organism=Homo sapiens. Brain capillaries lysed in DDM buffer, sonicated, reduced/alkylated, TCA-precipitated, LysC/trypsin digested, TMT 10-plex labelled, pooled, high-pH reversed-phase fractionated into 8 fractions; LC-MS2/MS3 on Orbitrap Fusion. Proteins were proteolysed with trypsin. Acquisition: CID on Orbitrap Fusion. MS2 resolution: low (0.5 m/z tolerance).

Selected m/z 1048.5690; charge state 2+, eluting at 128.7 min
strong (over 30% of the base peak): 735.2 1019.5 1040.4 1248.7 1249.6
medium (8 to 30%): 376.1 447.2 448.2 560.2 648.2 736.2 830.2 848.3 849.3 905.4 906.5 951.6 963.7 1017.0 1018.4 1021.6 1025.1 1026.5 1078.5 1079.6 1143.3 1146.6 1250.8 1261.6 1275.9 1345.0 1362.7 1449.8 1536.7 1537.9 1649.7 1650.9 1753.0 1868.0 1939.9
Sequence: [+229.1629]-DSSESIGLQNFEIAK[+229.1629] [0.99]
Mods: a TMT 6/10/11-plex tag on the N-terminus and a TMT 6/10/11-plex tag on K15
Chemical formula: C86[13C]8H152N20[15N]2O31
Precursor error: +1.5 ppm
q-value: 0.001
Protein's organism: Homo sapiens
Stretches of unproven order: D1-E4, N10-E12
Explained peaks: 376.1 is y1 | 447.2 is y2 | 560.2 is y3 | 1078.5 is y7 | 1248.7 is y9 | 648.2 is b4 | 735.2 is b5 | 848.3 is b6 | 905.4 is b7 | 1018.4 is b8 | 1146.6 is b9 | 1536.7 is b12 | 1649.7 is b13 | 830.2 is b6-H2O | 1040.4 is precursor-NH3(2+) | 736.2 is b5 M+1 | 849.3 is b6 M+1